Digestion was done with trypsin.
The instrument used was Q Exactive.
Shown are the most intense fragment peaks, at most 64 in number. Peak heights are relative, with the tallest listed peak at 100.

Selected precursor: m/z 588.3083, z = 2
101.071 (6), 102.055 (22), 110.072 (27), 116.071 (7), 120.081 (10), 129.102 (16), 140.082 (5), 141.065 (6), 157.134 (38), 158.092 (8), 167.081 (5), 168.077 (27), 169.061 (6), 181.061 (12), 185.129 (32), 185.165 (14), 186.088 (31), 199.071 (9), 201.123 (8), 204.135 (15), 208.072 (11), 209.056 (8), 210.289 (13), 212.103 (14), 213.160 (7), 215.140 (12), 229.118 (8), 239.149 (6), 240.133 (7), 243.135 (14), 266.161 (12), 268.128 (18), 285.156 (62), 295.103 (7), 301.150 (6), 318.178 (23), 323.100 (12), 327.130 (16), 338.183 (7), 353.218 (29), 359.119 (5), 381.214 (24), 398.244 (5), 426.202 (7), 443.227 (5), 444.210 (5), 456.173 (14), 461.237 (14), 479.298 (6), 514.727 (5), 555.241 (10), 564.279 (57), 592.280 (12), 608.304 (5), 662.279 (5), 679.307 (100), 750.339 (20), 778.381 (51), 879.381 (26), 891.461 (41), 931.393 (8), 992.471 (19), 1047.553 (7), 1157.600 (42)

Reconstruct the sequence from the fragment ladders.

Precursor m/z = 588.3083, charge = 2+, neutral mass = 1174.602 Da.

y series (read from the C-terminus; start 19.018, water plus a proton):
y2 204.135: +185.117 = a gap that may be G + K (this step gives no order)
y3 318.178: +114.043 = N
y4 461.237: +143.059 = E(+14.02)
y5 592.280: +131.043 = M
y6 679.307: +87.027 = S
y7 778.381: +99.074 = V
y8 891.461: +113.080 = L/I
y(n) 1047.553: +156.092 = a gap that may be R, or G + V (this step gives no order)
How far from the last y ion to MH+? 128.06 = Q

b ions read from the N-terminal end; the starting point is a proton (1.007):
b2 186.088: +185.081 = a gap that may be A + N, or G + Q (this step gives no order)
b3 285.156: +99.068 = V
b4 398.244: +113.088 = L/I

The complement of y 1047.553 lies 57.02 from b 186.088: G

So far the sequence reads QGVLVSME[Methyl]N[185.117], with masses in place of the unread parts. L is written for L/I.

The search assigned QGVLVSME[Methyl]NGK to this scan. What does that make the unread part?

GK accounts for the 185.117 gap (calc. 185.116).
The peptide's calculated mass is 1174.602 Da.

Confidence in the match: probable
Ions assigned: a1+ 101.071; y1-H2O+ 129.102; a2+ 158.092; b2-H2O+ 168.077; b2-NH3+ 169.061; internal VL-CO 185.165; b2+ 186.088; y2+ 204.135; internal VL 213.160; b3-NH3+ 268.128; b3+ 285.156; y3-NH3+ 301.150; y3+ 318.178; b4-NH3+ 381.214; b4+ 398.244; y4-H2O+ 443.227; y4-NH3+ 444.210; y4+ 461.237; b5-H2O+ 479.298; y5+ 592.280; y6-NH3+ 662.279; y6+ 679.307; y7+ 778.381; y8+ 891.461; y10+ 1047.553